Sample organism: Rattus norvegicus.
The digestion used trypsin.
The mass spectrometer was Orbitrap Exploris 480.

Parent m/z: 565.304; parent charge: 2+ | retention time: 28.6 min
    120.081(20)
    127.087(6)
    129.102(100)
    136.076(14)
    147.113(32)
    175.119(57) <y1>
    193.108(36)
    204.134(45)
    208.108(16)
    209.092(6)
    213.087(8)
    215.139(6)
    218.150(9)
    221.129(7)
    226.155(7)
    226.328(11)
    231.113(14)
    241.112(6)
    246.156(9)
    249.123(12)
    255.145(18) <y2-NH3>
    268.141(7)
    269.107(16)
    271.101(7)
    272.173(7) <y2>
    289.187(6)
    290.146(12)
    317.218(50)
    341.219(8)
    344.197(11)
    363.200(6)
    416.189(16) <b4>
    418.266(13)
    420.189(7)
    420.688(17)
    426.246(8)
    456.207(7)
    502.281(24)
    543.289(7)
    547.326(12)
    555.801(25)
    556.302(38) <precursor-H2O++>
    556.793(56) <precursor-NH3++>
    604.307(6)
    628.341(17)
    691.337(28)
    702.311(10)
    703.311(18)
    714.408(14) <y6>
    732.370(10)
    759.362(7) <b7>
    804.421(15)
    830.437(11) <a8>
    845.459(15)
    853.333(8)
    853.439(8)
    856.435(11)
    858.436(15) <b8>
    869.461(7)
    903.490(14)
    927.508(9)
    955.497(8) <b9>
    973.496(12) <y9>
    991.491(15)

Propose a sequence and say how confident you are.
RGSDELTVPR
Conf.: 99%
Probably co-isolated: QPVLSQTEAR (2+, m/z 564.80): y2 246.156; y5 604.307; y6 691.337; y7 804.421; y8 903.490